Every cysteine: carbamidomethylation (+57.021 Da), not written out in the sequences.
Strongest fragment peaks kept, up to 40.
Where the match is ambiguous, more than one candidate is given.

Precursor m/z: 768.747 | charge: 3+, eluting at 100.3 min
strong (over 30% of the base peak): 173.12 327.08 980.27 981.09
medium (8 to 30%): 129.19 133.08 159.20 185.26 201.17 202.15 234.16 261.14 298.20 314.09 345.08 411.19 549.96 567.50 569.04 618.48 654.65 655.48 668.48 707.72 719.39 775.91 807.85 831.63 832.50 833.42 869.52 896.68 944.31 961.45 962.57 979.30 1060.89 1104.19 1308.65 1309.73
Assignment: PSCPAELLKPIHEITAEAISK - 0.99
Modifications: only the fixed ones
Precursor neutral mass: 2303.219 Da
Marked peaks:
129.19 → y1-H2O
173.12 → b3(2+)
234.16 → y2
327.08 → b3-H2O
345.08 → b3
549.96 → y10(2+)
618.48 → y6
707.72 → y19(3+)
719.39 → y7
775.91 → y14(2+)
832.50 → y8
896.68 → y16(2+)
944.31 → b17(2+)
961.45 → y9
980.27 → y18(2+)
1060.89 → y19(2+)
1104.19 → y20(2+)
1308.65 → y12

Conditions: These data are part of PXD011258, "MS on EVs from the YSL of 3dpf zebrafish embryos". Organism(s): Danio rerio. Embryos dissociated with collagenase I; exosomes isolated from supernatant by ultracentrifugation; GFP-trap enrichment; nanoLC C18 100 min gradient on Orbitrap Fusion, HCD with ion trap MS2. Sample conditions: material: extracellular vesicles. For digestion, trypsin was used. Run on LTQ Orbitrap, fragmented with HCD. Fragment tolerance: 0.5 m/z.